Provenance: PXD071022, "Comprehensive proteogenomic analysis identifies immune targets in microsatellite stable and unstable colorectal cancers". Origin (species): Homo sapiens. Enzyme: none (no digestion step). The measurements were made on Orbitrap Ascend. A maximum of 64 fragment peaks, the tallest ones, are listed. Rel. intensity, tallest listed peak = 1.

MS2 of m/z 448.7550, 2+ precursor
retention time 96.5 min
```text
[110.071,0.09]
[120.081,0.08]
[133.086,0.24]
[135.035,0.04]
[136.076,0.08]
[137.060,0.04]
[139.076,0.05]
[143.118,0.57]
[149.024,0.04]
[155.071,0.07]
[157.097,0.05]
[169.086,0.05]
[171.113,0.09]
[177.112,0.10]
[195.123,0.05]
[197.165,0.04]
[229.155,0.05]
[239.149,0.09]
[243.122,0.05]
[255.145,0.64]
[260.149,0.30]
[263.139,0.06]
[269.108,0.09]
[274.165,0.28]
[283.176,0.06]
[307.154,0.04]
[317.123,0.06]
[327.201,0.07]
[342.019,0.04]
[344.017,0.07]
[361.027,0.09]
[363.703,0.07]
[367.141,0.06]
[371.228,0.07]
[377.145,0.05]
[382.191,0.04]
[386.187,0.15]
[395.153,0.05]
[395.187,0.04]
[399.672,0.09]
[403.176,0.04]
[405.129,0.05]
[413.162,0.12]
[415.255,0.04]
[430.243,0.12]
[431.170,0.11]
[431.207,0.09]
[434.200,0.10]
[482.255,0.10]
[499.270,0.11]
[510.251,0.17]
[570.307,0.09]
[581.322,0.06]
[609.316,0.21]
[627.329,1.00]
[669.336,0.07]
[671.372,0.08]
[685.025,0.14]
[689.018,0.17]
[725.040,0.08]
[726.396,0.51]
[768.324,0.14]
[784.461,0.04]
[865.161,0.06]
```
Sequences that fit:
- GLVGALMHV 0.99
Modified residues: none | Formula: C40H69N11O10S | Precursor error: +0.5 ppm | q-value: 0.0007 | Protein match: Actin nucleation-promoting factor WAS (WAS, P42768) | Position in protein: 465-473 | Precursor neutral mass: 895.495 Da
Fragment ions:
mz,ion
255.15,y2+
386.19,y3+
499.27,y4+
570.31,y5+
627.33,y6+
726.40,y7+
363.70,y7++
171.11,b2+
327.20,b4+
143.12,a2+
157.10,VG internal
269.11,MH internal
382.19,LMH internal
110.07,imm(H)